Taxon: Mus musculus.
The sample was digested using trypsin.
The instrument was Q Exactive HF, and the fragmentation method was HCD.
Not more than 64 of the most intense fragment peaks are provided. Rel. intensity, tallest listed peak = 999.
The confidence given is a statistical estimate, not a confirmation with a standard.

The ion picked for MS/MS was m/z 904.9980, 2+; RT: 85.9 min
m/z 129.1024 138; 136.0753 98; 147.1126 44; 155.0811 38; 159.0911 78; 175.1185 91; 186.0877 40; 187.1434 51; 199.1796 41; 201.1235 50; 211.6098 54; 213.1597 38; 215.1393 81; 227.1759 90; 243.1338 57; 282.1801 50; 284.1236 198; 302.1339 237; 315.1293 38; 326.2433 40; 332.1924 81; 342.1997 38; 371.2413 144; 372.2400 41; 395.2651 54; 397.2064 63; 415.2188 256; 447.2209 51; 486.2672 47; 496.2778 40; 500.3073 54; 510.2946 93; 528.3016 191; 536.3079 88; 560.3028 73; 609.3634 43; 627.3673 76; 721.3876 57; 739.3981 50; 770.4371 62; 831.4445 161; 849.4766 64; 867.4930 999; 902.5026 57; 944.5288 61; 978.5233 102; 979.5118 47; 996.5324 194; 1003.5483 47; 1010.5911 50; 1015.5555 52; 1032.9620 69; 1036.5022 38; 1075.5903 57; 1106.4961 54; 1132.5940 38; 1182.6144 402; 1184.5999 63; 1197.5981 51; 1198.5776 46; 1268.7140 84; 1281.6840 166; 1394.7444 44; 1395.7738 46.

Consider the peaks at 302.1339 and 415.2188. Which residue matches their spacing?
Gap: 113.0849 | Match: leucine or isoleucine (L/I) | Residue mass: 113.0841

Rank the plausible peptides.
DSVLLVWEPPIIDGGAK
Confidence: strong

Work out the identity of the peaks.
- y1-18, 129.1024
- y1, 147.1126
- W immonium, 159.0911
- int GGA, 186.0877
- int LL-28, 199.1796
- y2-17, 201.1235
- int VL, 213.1597
- int LL, 227.1759
- b3-18, 284.1236
- b3, 302.1339
- int VLL, 326.2433
- y4, 332.1924
- int IID, 342.1997
- b4-18, 397.2064
- b4, 415.2188
- y5, 447.2209
- int PIIDG, 496.2778
- a5, 500.3073
- b5-18, 510.2946
- b5, 528.3016
- int PPIID, 536.3079
- y6, 560.3028
- b6-18, 609.3634
- b6, 627.3673
- y8, 770.4371
- y9-18, 849.4766
- y9, 867.4930
- y10-18, 978.5233
- y10-17, 979.5118
- y10, 996.5324
- y11, 1182.6144
- y12, 1281.6840

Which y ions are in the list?
y1, y4, y5, y6, y8, y9, y10, y11 and y12.

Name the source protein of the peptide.
Titin (Ttn, A2ASS6), residues 25919 to 25935.

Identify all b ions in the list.
b3, b4, b5 and b6.